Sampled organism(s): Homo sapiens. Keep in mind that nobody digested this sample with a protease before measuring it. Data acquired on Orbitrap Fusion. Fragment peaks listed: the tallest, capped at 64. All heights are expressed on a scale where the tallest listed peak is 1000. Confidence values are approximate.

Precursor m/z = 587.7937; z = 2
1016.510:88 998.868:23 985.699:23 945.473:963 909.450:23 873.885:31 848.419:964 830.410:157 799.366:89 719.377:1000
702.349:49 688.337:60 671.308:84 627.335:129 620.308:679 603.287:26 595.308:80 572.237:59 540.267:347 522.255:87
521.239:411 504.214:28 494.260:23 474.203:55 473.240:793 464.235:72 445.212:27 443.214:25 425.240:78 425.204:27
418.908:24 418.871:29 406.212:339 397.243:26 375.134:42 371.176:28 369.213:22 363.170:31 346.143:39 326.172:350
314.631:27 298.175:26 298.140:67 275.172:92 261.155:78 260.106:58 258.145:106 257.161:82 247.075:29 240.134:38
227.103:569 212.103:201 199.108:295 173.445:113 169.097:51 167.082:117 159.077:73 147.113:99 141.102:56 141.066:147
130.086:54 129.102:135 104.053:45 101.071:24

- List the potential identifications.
  1) ASAPEVVDMQK	99%

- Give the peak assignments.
  719.377 = y6, 848.419 = y7, 945.473 = y8, 473.240 = y8++, 620.308 = y5, 227.103 = int PE, 521.239 = y4, 326.172 = int PEV, 540.267 = int PEVVD, 406.212 = y3, 199.108 = int PE-CO, 212.103 = b3-H2O, 830.410 = y7-H2O, 141.066 = b2-H2O, 129.102 = y1-H2O, 258.145 = y2-NH3, 147.113 = y1, 275.172 = y2, 1016.510 = y9, 671.308 = int PEVVDM, 257.161 = y2-H2O, 425.240 = int PEVV, 159.077 = b2, 464.235 = y8-H2O++, 298.140 = int APE, 260.106 = int MQ, 141.102 = int AP-CO, 474.203 = int VDMQ, 130.086 = y1-NH3, 169.097 = int AP, 702.349 = y6-NH3, 104.053 = imm(M), 375.134 = int DMQ, 346.143 = int VDM, 247.075 = int DM, 504.214 = y4-NH3, 445.212 = int VVDM, 603.287 = y5-NH3, 443.214 = int EVVD, 101.071 = imm(Q)

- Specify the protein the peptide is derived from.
  Activating signal cointegrator 1 complex subunit 2 (ASCC2, Q9H1I8), residues 107 to 117.

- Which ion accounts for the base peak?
  m/z 719.377 is labelled y6, which refers to the last 6 residues (VVDMQK), charge 1+.